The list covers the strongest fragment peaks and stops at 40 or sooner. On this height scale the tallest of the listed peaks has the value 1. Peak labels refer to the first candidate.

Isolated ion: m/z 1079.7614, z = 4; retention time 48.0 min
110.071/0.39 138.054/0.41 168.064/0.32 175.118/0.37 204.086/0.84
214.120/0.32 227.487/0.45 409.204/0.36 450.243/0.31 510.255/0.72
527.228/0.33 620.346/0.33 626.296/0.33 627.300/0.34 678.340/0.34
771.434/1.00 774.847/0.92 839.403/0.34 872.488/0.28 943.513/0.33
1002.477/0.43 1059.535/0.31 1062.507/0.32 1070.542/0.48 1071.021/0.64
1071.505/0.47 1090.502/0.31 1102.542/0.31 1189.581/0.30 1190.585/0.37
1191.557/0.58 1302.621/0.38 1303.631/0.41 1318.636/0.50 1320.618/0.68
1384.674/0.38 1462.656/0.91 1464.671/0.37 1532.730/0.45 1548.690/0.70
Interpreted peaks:
- 1090.502: y9
- 1191.557: y10 +T
- 1548.690: y13 +PME
- 774.847: y13++
- 214.120: b2 +VN
- 450.243: b4 +VH
- 620.346: b6 +GI
- 1384.674: b25++
- 110.071: imm H
Top hit: VNVHGIFSVSSASLVEVHKFEENEEPMETDQNAKEEEK 0.60
Neutral mass: 4315.016 Da

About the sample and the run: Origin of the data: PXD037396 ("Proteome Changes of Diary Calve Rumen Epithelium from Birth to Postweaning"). Sampled organism(s): Bos taurus. Recorded for this sample: strain: Holstein; material: rumen epithelium. Proteins were cut into peptides with trypsin. Spectra from Q Exactive HF, fragmentation method HCD.